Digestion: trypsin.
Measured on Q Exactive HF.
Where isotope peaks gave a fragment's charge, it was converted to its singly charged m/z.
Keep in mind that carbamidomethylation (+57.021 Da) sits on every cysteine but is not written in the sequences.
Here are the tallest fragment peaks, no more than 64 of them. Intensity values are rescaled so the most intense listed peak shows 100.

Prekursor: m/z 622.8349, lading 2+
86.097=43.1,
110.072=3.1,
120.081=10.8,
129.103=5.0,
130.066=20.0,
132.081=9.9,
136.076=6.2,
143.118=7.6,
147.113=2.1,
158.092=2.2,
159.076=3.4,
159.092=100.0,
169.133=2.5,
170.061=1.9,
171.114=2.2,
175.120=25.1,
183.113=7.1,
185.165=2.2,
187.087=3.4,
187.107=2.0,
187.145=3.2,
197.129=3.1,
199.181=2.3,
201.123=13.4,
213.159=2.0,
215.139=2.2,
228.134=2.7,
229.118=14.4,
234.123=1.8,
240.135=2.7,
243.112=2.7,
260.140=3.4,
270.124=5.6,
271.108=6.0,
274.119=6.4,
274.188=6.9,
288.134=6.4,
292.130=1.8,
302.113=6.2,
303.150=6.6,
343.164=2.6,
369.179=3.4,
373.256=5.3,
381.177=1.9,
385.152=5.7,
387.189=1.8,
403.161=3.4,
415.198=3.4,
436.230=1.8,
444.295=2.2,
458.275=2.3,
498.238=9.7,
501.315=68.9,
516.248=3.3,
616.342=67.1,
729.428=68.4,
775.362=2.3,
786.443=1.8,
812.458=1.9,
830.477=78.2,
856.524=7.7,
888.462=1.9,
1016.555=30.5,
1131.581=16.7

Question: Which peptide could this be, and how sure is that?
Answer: IDWTIDGAVVR (confidence 0.99)

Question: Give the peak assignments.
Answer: 86.10: imm L/I; 143.12: internal AV-CO; 158.09: y1-NH3; 159.09: imm W; 171.11: internal AV; 175.12: y1; 187.15: internal TI-CO; 197.13: internal TI-H2O; 201.12: a2; 215.14: internal TI; 228.13: internal GAV; 229.12: b2; 260.14: internal WT-CO; 270.12: internal WT-H2O; 274.12: internal DW-CO; 274.19: y2; 288.13: internal WT; 302.11: internal DW; 343.16: internal DGAV; 373.26: y3; 385.15: internal DWT-H2O; 387.19: internal TIDG; 403.16: internal DWT; 415.20: b3; 444.30: y4; 498.24: b4-H2O; 501.32: y5; 516.25: b4; 616.34: y6; 729.43: y7; 812.46: y8-H2O; 830.48: y8; 1016.56: y9; 1131.58: y10